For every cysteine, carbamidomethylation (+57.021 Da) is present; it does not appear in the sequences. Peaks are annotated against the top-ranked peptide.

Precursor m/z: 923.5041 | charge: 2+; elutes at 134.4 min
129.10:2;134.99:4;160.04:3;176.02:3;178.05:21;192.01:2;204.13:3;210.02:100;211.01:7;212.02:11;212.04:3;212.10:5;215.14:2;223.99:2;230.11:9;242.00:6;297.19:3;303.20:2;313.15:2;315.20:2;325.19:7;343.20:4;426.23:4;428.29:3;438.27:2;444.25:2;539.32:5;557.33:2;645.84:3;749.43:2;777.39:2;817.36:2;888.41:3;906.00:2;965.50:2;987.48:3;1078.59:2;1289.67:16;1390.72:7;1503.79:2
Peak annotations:
y2: 204.13
y3: 303.20
y7: 749.43
y9: 965.50
y10: 1078.59
y12: 1289.67
y13: 1390.72
y14: 1503.79
b3: 230.11
b4: 343.20
b6: 557.33
y1-H2O: 129.10
b3-H2O: 212.10
b4-H2O: 325.19
b5-H2O: 438.27
b6-H2O: 539.32
a4: 315.20
int. TPN: 313.15
int. LTPN: 426.23
Assignment: GATLLTPNLSEFEAVVGK
Conf.: almost certain
Mods: none
Monoisotopic mass: 1844.9884 Da
Error: +2.9 ppm
Cleavages seen: 9 of 17
Taxon: Escherichia coli
Precursor neutral mass: 1844.994 Da
Order not fixed by the main ion series: G1-T3, P7-N8, S10-E11, F12-V15, G17-K18

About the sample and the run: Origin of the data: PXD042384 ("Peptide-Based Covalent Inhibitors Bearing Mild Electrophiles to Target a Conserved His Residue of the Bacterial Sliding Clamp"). Organism(s): Escherichia coli. The proteins were cleaved with trypsin. Instrument = Q Exactive.